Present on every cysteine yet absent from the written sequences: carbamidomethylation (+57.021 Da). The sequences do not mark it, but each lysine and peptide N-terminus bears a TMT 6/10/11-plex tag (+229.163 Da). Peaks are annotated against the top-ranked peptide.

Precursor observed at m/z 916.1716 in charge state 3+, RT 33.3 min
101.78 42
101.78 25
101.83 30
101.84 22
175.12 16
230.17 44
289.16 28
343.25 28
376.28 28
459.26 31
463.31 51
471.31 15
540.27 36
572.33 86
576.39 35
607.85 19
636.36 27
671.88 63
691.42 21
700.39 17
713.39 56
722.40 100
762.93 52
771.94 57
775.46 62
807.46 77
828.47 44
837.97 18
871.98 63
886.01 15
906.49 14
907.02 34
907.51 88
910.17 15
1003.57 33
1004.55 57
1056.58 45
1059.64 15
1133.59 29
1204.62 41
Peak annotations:
* 376.28 = y1+ +K
* 463.31 = y2+ +S
* 576.39 = y3+ +I
* 691.42 = y4+ +D
* 459.26 = y6++ +PE
* 1004.55 = y7+ +S
* 1133.59 = y8+ +E
* 1204.62 = y9+ +A
* 572.33 = b6++
* 607.85 = b7++ +A
* 636.36 = b8++ +G
* 671.88 = b9++ +A
* 722.40 = b10++ +T
* 771.94 = b11++ +V
* 807.46 = b12++ +A
* 871.98 = b13++ +E
* 713.39 = b10-H2O++
* 762.93 = b11-H2O++
* 906.49 = b14-H2O++
* 910.17 = p-H2O+++
* 230.17 = intact tag
Peptide call: CKPLADAGATVAESPEDISK
Confidence: 99%
Other contenders: -
PTMs: only the fixed ones
Monoisotopic mass: 2745.4827 Da
Bond coverage: 13 of 19
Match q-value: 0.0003
Residues whose order the peaks leave open: C1-D6, P15-E16

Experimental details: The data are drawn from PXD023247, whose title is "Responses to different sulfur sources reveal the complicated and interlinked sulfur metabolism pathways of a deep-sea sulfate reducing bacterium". Sample from Oceanidesulfovibrio marinus. Experimental condition: run type: fraction series; strain: CS1; material: cells. The digestion used trypsin. Spectra were acquired by HCD fragmentation; the instrument was Q Exactive Plus.